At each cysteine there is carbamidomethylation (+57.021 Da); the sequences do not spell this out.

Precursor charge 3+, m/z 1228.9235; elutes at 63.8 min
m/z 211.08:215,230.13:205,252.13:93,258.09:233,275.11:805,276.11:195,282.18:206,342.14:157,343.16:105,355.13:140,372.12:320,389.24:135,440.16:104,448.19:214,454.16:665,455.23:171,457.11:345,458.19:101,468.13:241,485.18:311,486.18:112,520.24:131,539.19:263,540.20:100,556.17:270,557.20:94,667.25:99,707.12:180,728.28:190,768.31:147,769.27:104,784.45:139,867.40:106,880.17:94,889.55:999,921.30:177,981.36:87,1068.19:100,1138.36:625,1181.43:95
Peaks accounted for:
y2-H2O or b2-NH3: 258.09
b2: 275.11
y2: 276.11
b3-NH3: 355.13
b3: 372.12
y3: 389.24
b4-NH3: 468.13
b4: 485.18
b4 isotope: 486.18
y4: 520.24
b5-NH3: 539.19
b5-NH3 isotope: 540.20
b5: 556.17
b5 isotope: 557.20
y5: 667.25
b7: 728.28
y6: 768.31
y7: 867.40
y16-H2O^2: 880.17
First choice: CNPLAGDPEDSYDVDFIPIGTGKNEIVTFMLEK (good, 90%)
Modified residues: only the fixed ones
Molecular formula: C163H250N38O55S2
Calculated mass: 3683.7375 Da
Mass error: +3.0 ppm
Cleavages seen: 11 of 32
Protein's organism: Bacillus subtilis
Residues the ladder does not order: C1-N2, G6-D7, P8-I26, E32-K33

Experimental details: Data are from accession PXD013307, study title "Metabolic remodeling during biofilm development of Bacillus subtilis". Sample origin: Bacillus subtilis subsp. subtilis NCIB 3610 = ATCC 6051 = DSM 10. Sample details: strain: NCIB 3610; material: pellicle biofilm cells; time: 28 h. Digestion enzyme: trypsin. Fragmentation: HCD. Fragment masses are of low resolution, good to about 0.5 m/z.